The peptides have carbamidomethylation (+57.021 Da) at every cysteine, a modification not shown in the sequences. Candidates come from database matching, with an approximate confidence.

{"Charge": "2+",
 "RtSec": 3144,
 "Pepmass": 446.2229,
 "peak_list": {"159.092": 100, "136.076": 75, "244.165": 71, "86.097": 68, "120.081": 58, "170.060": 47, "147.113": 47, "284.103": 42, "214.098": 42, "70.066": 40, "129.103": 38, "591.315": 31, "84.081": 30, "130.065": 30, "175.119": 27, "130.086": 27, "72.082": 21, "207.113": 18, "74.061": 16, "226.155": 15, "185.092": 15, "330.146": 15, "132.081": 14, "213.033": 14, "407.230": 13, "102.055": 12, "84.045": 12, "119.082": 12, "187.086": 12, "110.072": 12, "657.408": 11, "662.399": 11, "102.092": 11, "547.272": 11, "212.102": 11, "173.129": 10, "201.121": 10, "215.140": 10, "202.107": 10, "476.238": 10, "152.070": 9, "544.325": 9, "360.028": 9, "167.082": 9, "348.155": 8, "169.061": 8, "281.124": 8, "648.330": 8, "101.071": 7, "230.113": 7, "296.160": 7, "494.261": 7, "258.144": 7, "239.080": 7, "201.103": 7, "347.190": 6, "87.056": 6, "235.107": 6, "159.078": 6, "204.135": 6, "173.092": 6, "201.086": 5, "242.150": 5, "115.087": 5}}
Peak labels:
y1 +K 147.11
y2 +P 244.17
y3 +Y 407.23
y4 +S 494.26
y5 +P 591.32
y5++ 296.16
y1-H2O 129.10
y1-NH3 130.09
y2-H2O 226.16
b2-NH3 284.10
PSY-H2O internal 330.15
PSY internal 348.16
Imm-P 70.07
Imm-K-NH3 84.08
Imm-N 87.06
Imm-Y 136.08
Imm-W 159.09
Candidate sequences:
1. WNPSYPK [firm]
Formula: C43H58N10O11 | Theoretical neutral mass: 890.4287 Da | Error: +2.9 ppm | Share of listed intensity explained: 46% | Backbone bonds with an ion: 5 of 6 | From protein: C-type LECtin (clec-63, O45444) | Location: 359-365 | Protein's organism: Caenorhabditis elegans | Precursor neutral mass: 890.431 Da

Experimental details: Organisms in this study: Caenorhabditis elegans and Homo sapiens. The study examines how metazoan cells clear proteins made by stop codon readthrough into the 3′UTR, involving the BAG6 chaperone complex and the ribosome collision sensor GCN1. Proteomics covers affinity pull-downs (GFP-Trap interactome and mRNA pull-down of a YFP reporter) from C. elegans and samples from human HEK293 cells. Proteins were cut into peptides with trypsin. Mass spectrometer: Q Exactive HF. Fragmentation method: HCD.